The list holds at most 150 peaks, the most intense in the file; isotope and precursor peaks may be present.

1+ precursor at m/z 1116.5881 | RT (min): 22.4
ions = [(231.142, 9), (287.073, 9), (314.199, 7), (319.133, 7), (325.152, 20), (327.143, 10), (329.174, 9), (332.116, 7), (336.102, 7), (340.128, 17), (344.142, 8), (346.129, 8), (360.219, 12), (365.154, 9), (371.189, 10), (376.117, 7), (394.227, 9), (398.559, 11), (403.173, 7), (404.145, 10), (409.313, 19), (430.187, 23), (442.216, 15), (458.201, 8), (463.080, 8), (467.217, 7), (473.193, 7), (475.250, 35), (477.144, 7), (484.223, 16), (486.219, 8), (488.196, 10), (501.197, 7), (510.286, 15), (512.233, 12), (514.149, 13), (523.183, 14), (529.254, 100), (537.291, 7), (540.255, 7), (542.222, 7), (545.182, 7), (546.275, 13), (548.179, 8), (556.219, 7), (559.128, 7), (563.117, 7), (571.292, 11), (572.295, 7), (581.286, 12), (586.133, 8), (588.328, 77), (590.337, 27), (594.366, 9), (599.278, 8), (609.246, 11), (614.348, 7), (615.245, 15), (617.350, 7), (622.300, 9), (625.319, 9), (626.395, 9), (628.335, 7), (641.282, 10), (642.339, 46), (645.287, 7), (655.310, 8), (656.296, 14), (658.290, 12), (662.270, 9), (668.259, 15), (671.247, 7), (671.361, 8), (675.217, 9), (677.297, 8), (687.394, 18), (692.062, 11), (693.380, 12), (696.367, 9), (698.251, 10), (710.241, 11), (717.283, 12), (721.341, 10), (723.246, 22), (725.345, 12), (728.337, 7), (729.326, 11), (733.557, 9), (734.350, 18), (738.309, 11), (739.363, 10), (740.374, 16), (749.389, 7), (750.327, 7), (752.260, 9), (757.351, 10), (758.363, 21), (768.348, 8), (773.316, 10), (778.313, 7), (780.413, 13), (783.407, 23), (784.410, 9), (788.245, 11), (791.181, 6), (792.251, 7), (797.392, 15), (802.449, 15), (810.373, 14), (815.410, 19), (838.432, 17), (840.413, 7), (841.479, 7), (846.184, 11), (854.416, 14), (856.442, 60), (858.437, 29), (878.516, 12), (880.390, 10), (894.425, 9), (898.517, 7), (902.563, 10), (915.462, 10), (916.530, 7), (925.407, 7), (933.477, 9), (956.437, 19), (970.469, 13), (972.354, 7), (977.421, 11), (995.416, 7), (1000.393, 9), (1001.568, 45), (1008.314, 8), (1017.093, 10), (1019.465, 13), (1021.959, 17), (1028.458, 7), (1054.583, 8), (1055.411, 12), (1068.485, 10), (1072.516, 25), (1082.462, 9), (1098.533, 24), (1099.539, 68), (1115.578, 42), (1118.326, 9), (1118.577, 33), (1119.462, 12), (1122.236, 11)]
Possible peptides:
1) DSINVIDVNK, probability 0.99
Chemical formula: C47H81N13O18
Calculated mass: 1115.5823 Da
Mass error: -1.3 ppm
Intensity explained: 20%
Backbone bonds with an ion: 5 of 9
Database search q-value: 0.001
Species: Homo sapiens
Precursor neutral mass: 1115.581 Da
Stretches of unproven order: D1-N4, V8-N9
Peaks accounted for: b5 = 529.25; y5 = 588.33; precursor-NH3 = 1099.54; b6 = 642.34; y4 = 475.25; b4 = 430.19; y6 = 687.39; b9 = 970.47; b5-NH3 = 512.23; y3 = 360.22; a6 = 614.35

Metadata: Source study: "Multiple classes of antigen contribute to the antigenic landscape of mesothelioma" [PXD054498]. The biological material was derived from Homo sapiens. Pleural effusion cells lysed; HLA class I complexes immunoprecipitated with W6/32 on Protein A resin, eluted with 10% acetic acid, filtered through a 5 kDa cutoff; Evosep One Whisper 20 SPD, timsTOF Pro 2 DDA with iRT peptides. Sample details: material: pleural effusion cells; clinical group: epithelioid malignant pleural mesothelioma; extract: HLA class I peptides (W6/32 immunoprecipitation). Digestion enzyme: none used. The experiment used Bruker Daltonics timsTOF series as its mass spectrometer.